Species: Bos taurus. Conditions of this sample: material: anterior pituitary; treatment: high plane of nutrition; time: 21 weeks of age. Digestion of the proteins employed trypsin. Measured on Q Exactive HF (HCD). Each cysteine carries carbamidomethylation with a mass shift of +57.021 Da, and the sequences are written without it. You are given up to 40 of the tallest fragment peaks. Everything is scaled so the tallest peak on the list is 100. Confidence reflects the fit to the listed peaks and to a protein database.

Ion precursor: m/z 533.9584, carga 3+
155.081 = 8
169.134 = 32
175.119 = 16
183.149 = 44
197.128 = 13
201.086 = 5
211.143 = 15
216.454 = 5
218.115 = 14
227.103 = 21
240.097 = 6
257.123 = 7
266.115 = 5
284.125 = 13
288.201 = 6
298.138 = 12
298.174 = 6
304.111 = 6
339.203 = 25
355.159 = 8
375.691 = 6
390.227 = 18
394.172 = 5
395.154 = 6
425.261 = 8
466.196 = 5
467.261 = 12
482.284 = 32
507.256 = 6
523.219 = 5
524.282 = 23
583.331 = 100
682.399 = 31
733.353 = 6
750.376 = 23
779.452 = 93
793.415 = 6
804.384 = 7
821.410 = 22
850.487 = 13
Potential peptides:
- PIQQGPEAPVTGHIR	firm
Mods: none | Calculated mass: 1598.8529 Da | Mass error: +0.3 ppm | Bonds covered: 12 of 14 | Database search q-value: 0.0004 | Protein match: Coatomer subunit beta (COPB1, A0JN39)
Assignments: 175.119 -> y1 | 288.201 -> y2 | 425.261 -> y3 | 482.284 -> y4 | 583.331 -> y5 | 682.399 -> y6 | 779.452 -> y7 | 390.227 -> y7(2+) | 850.487 -> y8 | 211.143 -> b2 | 339.203 -> b3 | 467.261 -> b4 | 524.282 -> b5 | 750.376 -> b7 | 821.410 -> b8 | 507.256 -> b5-17 | 733.353 -> b7-17 | 804.384 -> b8-17 | 183.149 -> a2 | 793.415 -> a8 | 155.081 -> int(GP) | 169.134 -> int(PV-28) | 197.128 -> int(PV) | 201.086 -> int(EA) | 227.103 -> int(PE) | 257.123 -> int(QQ) | 266.115 -> int(GPE-18) | 284.125 -> int(GPE) | 298.138 -> int(PEA) | 298.174 -> int(PVT) | 355.159 -> int(GPEA)